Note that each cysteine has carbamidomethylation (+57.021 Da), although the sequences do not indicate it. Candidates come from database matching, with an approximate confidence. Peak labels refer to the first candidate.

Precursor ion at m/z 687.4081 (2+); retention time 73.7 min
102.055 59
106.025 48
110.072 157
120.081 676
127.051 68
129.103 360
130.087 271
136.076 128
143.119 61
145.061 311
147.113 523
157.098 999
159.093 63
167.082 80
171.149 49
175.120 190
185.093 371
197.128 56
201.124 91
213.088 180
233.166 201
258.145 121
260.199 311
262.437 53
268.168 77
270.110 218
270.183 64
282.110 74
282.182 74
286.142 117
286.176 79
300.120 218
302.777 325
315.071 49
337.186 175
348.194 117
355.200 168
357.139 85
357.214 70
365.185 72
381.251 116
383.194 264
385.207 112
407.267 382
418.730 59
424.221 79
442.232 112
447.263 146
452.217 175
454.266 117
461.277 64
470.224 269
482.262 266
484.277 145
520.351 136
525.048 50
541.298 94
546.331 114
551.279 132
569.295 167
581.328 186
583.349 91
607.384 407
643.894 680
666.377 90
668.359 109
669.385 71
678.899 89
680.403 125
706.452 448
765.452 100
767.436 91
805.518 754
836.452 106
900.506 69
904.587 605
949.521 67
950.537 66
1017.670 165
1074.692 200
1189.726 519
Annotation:
a2: 157.098
y7: 805.518
y12++: 643.894
F immonium: 120.081
y8: 904.587
y1: 147.113
y11: 1189.726
y6: 706.452
y5: 607.384
y3: 407.267
b2: 185.093
y1-H2O: 129.103
y2: 260.199
y1-NH3: 130.087
b5: 470.224
int. PN[Deamidated]GLV: 482.262
int. PN[Deamidated]GL: 383.194
b3: 300.120
int. PN[Deamidated]G: 270.110
y10: 1074.692
int. PN[Deamidated]GLVV: 581.328
int. PN[Deamidated]: 213.088
b5-H2O: 452.217
b6: 569.295
y9: 1017.670
int. VSIF: 447.263
y4: 520.351
b6-H2O: 551.279
int. SIF: 348.194
int. N[Deamidated]GL: 286.142
a5: 442.232
int. N[Deamidated]GLV: 385.207
b7: 668.359
b9-H2O: 836.452
a6: 541.298
b8: 767.436
int. SI: 201.124
prec-NH3++: 678.899
b4: 357.139
b2-H2O: 167.082
int. VVS: 286.176
int. VVS-H2O: 268.168
b3-H2O: 282.110
b10-NH3: 950.537
int. SIFI: 461.277
int. GLV: 270.183
Interpretation: SPN[Deamidated]GLVVVSIFIK
Probability correct: 99%
PTMs: deamidation on N3
Elemental formula: C65H108N14O18
Share of listed intensity explained: 75%
Bond coverage: 12 of 12
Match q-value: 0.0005
Precursor neutral mass: 1372.802 Da
Stretches of unproven order: none

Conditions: The study covers Mus musculus and Rattus norvegicus. Proteins were proteolysed with trypsin. Precursor fragmentation: HCD.